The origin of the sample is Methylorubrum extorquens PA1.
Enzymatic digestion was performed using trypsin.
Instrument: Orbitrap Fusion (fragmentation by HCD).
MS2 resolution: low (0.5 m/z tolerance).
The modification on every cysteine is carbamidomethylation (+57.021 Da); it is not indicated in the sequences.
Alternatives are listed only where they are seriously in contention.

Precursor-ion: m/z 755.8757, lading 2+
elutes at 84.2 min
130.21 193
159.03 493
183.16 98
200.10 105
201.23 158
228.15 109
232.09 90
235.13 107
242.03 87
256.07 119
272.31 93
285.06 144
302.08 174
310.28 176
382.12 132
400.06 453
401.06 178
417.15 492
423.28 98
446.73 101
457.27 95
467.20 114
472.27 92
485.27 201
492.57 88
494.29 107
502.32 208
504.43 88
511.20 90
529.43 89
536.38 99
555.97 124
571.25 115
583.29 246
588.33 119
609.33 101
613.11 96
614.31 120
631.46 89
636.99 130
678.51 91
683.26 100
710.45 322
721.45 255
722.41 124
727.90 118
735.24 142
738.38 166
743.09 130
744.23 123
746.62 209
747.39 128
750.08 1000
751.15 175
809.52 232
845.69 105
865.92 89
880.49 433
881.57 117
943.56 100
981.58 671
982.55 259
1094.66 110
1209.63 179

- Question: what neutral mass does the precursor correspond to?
  A neutral mass of 1509.737 Da follows from (m/z − 1.00728) × 2.

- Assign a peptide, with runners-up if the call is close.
    WDDITAVTDALYK (99%)

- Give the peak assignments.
  y2 at 310.28; y3 at 423.28; y4 at 494.29; y5 at 609.33; y6 at 710.45; y7 at 809.52; y8 at 880.49; y9 at 981.58; y10 at 1094.66; y11 at 1209.63; b2 at 302.08; b3 at 417.15; a4 at 502.32; y8 isotope at 881.57; y9 isotope at 982.55

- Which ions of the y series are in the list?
  y2, y3, y4, y5, y6, y7, y8, y9, y10 and y11.

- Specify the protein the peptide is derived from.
  Putrescine-binding periplasmic protein (KEC54_22605, A0AAX3WF48), residues 200 to 212 (not unique: other genes encoding it, 1).